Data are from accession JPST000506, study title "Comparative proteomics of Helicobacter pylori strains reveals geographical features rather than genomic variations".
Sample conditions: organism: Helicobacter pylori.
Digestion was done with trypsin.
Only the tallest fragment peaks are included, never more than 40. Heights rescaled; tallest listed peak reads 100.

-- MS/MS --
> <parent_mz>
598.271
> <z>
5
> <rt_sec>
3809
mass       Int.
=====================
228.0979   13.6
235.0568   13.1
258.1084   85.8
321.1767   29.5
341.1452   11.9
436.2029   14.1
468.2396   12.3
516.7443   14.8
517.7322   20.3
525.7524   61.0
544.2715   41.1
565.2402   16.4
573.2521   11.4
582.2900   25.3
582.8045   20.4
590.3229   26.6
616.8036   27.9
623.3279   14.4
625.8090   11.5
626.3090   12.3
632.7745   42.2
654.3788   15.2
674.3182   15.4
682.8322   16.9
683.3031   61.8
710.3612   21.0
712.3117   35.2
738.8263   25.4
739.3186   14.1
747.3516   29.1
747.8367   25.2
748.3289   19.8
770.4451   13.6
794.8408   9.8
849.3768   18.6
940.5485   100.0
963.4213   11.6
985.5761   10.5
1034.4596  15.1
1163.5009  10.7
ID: KTQQHSPQDLSNEETTEANHFEDSSK
Chance of being right: 0.99
Not ruled out: none in contention
Molecular formula: C122H187N37O51 | Monoisotopic mass: 2986.3177 Da | Neutral mass: 2986.319 Da
Matched peaks: 321.1767 [y3]; 436.2029 [y4]; 565.2402 [y5]; 712.3117 [y6]; 849.3768 [y7]; 963.4213 [y8]; 1034.4596 [y9]; 517.7322 [y9++]; 1163.5009 [y10]; 632.7745 [y11++]; 683.3031 [y12++]; 623.3279 [b5]; 710.3612 [b6]; 468.2396 [b8++]; 525.7524 [b9++]; 582.2900 [b10++]; 625.8090 [b11++]; 682.8322 [b12++]; 747.3516 [b13++]; 573.2521 [y10-H2O++]; 739.3186 [y13-NH3++]; 516.7443 [b9-H2O++]; 616.8036 [b11-H2O++]; 674.3182 [b12-NH3++]; 341.1452 [internal PQD]; 626.3090 [b11++ 13C]